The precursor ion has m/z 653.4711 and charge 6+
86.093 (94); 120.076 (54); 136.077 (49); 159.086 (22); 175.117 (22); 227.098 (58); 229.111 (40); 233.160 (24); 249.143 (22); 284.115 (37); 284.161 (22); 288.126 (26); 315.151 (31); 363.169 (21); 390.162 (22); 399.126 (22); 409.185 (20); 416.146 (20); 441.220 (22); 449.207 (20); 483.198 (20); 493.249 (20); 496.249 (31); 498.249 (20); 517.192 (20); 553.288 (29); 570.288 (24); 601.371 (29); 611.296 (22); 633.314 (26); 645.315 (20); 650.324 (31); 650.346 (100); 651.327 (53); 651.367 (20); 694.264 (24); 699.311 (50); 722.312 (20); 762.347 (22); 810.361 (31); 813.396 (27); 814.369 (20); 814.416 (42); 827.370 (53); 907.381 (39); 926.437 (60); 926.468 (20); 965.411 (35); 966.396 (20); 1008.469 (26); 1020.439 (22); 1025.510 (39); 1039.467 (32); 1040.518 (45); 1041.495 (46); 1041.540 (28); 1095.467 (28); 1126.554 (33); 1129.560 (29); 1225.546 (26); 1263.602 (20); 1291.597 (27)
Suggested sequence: AQAHAENNEFITWNDIQAC(cam)VDHVNLVVQEEHER
Confidence in the match: probable
Formula: C167H251N51O57S | Calculated mass: 3914.8031 Da | Explained intensity: 22% | Protein match: Ras GTPase-activating-like protein IQGAP1 (IQGAP1, P46940) | Precursor neutral mass: 3914.783 Da | Stretches of unproven order: A1-N7, N8-E9, F10-I11, T12-Q17, A18-L25, H31-E32
Peaks accounted for:
y1 175.117
int(AHAE) 409.185
y3 441.220
b9++ 483.198
y16+++ 645.315
y5 699.311
b7 722.312
y6 827.370
y7 926.437
b9 965.411
y8-NH3 1008.469
y8 1025.510
b10-NH3 1095.467
b11 1225.546

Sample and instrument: The sample is from Homo sapiens. Peptides were produced with trypsin as the protease. Mass spectrometer used: TripleTOF 5600.